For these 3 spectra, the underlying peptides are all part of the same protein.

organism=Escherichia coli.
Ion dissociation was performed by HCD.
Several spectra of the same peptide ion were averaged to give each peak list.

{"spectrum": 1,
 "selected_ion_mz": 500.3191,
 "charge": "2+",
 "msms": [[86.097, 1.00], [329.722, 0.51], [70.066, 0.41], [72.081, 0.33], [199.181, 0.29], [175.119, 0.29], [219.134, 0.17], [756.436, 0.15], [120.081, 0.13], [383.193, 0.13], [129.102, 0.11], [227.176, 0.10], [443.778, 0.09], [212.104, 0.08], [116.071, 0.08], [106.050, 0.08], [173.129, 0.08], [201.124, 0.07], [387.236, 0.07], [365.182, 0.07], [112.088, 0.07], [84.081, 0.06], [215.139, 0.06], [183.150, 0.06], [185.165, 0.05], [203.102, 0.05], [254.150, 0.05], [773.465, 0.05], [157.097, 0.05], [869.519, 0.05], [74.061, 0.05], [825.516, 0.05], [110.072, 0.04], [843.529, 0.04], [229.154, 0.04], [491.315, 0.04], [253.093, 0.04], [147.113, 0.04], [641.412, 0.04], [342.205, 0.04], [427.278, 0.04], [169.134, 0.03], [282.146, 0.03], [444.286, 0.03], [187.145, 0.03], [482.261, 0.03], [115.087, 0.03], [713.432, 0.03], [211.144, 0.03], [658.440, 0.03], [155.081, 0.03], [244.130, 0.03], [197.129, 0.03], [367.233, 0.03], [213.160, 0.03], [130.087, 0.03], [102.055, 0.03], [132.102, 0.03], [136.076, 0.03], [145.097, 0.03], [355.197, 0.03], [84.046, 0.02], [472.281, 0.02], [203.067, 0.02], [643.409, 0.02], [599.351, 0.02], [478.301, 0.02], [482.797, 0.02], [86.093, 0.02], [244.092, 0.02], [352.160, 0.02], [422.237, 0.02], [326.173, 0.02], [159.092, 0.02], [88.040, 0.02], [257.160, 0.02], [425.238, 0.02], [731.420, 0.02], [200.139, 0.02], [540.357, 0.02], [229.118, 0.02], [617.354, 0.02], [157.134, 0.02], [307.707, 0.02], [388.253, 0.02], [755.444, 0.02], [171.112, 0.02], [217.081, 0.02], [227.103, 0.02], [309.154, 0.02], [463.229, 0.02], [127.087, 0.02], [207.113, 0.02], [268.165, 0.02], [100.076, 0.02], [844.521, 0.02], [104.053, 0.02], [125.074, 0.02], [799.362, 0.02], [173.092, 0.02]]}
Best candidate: LLDTLLRR (firm)
Labelled peaks: 175.12 y1, 658.44 y5, 329.72 y5^2, 773.47 y6, 387.24 y6^2, 443.78 y7^2, 227.18 b2, 342.21 b3, 825.52 b7, 427.28 y3-NH3, 641.41 y5-NH3, 756.44 y6-NH3, 869.52 y7-NH3, 425.24 b4-H2O, 199.18 a2, 491.32 p-H2O^2, 187.15 int. TL-CO, 197.13 int. TL-H2O, 201.12 int. LD-CO, 215.14 int. TL, 217.08 int. DT, 229.12 int. LD, 74.06 imm T, 86.10 imm L/I, 88.04 imm D, 112.09 imm R-NH3, 444.29 y7^2 isotope

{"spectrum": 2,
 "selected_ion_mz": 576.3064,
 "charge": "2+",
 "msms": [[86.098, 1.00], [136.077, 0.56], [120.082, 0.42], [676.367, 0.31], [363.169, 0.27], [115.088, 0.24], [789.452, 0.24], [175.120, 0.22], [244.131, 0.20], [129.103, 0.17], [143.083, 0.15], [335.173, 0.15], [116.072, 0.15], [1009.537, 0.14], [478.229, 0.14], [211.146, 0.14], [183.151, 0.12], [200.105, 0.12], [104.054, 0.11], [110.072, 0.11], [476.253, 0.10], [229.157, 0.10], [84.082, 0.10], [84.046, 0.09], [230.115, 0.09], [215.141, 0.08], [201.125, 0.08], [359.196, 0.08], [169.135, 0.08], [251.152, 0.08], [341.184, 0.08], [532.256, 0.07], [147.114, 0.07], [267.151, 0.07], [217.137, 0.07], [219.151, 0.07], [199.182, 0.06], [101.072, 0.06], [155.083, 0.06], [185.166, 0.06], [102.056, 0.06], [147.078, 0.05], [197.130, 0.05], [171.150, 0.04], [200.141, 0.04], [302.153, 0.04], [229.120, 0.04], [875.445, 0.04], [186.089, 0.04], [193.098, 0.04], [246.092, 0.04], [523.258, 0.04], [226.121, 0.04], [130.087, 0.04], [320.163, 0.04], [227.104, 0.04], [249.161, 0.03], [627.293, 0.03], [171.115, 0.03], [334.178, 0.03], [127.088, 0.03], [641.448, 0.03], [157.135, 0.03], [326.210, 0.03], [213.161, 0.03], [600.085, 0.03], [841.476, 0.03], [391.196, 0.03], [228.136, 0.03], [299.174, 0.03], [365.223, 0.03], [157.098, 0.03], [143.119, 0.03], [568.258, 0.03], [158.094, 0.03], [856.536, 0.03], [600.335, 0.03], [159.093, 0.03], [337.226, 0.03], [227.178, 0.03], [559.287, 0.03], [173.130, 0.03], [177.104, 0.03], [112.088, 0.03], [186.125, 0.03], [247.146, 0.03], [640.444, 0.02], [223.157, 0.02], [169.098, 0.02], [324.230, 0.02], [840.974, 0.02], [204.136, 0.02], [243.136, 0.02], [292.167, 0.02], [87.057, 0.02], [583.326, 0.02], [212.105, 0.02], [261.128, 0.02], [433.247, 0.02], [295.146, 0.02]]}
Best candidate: [Carbamyl]-VGYLVVSTDR (firm)
Labelled peaks: 175.12 y1, 391.20 y3, 478.23 y4, 676.37 y6, 789.45 y7, 1009.54 y9, 143.08 b1, 200.11 b2, 363.17 b3, 476.25 b4, 158.09 y1-NH3, 559.29 y5-H2O, 115.09 a1, 335.17 a3, 185.17 int. LV-CO, 213.16 int. LV, 334.18 int. GYL, 433.25 int. GYLV, 86.10 imm L/I, 112.09 imm R-NH3, 136.08 imm Y

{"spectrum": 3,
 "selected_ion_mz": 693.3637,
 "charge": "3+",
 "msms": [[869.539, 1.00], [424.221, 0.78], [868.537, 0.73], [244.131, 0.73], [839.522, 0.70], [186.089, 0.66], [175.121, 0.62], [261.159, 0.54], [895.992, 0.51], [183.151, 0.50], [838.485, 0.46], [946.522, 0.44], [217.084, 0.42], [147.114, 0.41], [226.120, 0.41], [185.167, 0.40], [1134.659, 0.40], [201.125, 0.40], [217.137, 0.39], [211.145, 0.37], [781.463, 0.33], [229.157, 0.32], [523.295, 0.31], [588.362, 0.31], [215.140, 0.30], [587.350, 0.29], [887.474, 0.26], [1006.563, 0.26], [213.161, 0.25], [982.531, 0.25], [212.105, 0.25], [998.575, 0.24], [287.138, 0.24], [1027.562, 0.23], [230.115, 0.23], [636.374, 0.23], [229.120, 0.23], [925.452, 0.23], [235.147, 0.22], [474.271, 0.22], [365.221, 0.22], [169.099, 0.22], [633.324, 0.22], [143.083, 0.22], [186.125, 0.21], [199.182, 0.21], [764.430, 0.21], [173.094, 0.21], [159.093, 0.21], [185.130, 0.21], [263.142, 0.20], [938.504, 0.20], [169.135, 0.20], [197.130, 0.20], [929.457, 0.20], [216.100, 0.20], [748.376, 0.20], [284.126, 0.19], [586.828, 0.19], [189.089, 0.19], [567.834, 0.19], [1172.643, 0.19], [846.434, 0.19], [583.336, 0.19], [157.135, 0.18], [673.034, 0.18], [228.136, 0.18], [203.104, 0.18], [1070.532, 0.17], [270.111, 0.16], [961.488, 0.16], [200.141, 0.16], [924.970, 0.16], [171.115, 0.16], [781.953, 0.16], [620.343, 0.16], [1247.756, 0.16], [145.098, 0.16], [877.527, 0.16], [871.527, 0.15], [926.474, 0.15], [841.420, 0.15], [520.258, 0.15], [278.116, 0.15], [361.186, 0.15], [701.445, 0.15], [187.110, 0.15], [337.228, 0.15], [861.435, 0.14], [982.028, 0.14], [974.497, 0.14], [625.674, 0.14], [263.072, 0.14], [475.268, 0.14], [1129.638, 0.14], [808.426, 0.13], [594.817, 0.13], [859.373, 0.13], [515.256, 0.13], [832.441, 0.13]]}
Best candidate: AATD[Carboxy]NGGSLIKELQLVYNK (firm)
Labelled peaks: 147.11 y1, 261.16 y2, 424.22 y3, 523.30 y4, 636.37 y5, 764.43 y6, 877.53 y7, 1006.56 y8, 1134.66 y9, 567.83 y9^2, 1247.76 y10, 781.46 y14^2, 838.49 y15^2, 143.08 b2, 244.13 b3, 226.12 b3-H2O, 781.95 y14^2 isotope

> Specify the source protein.
ATP synthase gamma chain (atpG, P0ABA6).

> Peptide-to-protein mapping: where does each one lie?
VGYLVVSTDR (76-85), LLDTLLRR (215-222), AATDNGGSLIKELQLVYNK (249-267).

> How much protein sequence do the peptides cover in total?
They account for 37 of the protein's 287 residues (13%).